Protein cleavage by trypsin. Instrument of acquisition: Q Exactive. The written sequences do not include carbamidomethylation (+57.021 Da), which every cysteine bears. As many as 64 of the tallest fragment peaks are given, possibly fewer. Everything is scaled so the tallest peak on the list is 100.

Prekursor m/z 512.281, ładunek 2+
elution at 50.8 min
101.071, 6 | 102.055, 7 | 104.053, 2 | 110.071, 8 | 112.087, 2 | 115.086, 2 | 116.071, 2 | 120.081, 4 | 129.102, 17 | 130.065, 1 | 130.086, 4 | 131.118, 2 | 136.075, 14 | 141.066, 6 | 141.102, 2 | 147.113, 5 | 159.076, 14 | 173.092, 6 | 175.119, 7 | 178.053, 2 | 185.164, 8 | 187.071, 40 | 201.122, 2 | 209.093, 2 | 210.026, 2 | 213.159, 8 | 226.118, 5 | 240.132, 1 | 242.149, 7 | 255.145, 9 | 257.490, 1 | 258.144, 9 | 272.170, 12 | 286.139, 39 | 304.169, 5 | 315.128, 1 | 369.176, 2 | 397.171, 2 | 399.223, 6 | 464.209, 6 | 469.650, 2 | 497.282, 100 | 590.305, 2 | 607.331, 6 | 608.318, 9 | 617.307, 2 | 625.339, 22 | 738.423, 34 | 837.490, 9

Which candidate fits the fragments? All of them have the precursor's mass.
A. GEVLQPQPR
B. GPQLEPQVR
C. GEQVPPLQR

(A)
Matches (b and y ions) = 9 for A, 1 for B and 4 for C.

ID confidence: 99%
Fragment matches: 175.119 (y1); 272.170 (y2); 497.282 (y4); 625.339 (y5); 738.423 (y6); 837.490 (y7); 187.071 (b2); 286.139 (b3); 399.223 (b4); 255.145 (y2-NH3); 608.318 (y5-NH3); 159.076 (a2); 258.144 (a3); 185.164 (int VL-CO); 213.159 (int VL); 226.118 (int QP); 242.149 (int LQ); 101.071 (immonium Q); 102.055 (immonium E); 112.087 (immonium R-NH3)